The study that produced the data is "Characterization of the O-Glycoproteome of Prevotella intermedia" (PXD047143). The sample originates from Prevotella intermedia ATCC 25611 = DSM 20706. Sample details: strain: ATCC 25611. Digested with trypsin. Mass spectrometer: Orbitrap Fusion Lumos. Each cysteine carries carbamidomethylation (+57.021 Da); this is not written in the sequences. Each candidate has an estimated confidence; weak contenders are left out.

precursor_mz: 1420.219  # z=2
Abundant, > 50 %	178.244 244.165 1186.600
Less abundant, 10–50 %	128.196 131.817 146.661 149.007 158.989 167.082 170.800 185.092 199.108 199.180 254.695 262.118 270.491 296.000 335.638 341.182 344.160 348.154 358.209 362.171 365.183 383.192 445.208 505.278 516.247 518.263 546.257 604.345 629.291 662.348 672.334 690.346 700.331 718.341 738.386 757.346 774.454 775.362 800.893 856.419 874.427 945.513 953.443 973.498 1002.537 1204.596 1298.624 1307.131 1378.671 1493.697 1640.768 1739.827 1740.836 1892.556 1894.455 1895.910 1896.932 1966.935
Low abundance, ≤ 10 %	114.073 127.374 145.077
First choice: LIPSPTYTAGVVFDSSW(ox)GGNGLVFNPK
Confidence: 90%
Mods: oxidation on W17; Molecular formula: C132H195N31O39; Calculated mass: 2838.4228 Da; Observed mass: 2838.423 Da
Fragment annotation:
199.180 a2
244.165 y2
341.182 y3-NH3
344.160 PTY-H2O internal
358.209 y3
362.171 PTY internal
383.192 PSPT internal
505.278 y4
546.257 PSPTY internal
604.345 y5
774.454 y7
945.513 y9
1002.537 y10
1204.596 y11
1298.624 y25-NH3 2+
1307.131 y25 2+
1378.671 y13
1493.697 y14
1640.768 y15
1739.827 y16
1740.836 y16 iso1
1895.910 y18
1966.935 y19